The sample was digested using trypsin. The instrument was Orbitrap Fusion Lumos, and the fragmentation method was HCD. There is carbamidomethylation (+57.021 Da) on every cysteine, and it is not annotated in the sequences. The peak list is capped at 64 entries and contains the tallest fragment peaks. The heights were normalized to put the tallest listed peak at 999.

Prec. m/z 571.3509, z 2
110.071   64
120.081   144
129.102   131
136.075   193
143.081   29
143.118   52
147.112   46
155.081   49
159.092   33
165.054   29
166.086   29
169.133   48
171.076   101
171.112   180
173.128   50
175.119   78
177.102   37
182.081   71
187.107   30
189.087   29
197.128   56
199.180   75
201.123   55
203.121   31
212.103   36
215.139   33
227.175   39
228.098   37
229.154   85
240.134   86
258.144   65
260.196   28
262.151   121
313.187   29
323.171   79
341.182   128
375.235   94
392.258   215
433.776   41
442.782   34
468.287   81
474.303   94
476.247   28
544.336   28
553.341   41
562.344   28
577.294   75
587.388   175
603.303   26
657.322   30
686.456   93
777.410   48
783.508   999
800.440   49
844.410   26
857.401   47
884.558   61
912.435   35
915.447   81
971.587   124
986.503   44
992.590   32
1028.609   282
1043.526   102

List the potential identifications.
{"IGSTPVLVLSR": "99%"}

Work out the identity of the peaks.
143.118 [a2], 169.133 [internal-PV-28], 171.076 [internal-ST-18], 171.112 [b2], 173.128 [internal-LS-28], 175.119 [y1], 189.087 [internal-ST], 197.128 [internal-PV], 201.123 [internal-LS], 240.134 [b3-18], 258.144 [b3], 262.151 [y2], 341.182 [b4-18], 375.235 [y3], 392.258 [y7(2+)], 433.776 [y8-18(2+)], 442.782 [y8(2+)], 474.303 [y4], 562.344 [precursor-18(2+)], 587.388 [y5], 686.456 [y6], 783.508 [y7], 884.558 [y8], 971.587 [y9], 1028.609 [y10]

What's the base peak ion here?
m/z 783.508 represents y7, namely the last 7 residues (PVLVLSR), charge 1+.

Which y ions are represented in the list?
y1, y2, y3, y4, y5, y6, y7, y8, y9 and y10.

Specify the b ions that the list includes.
b2 and b3.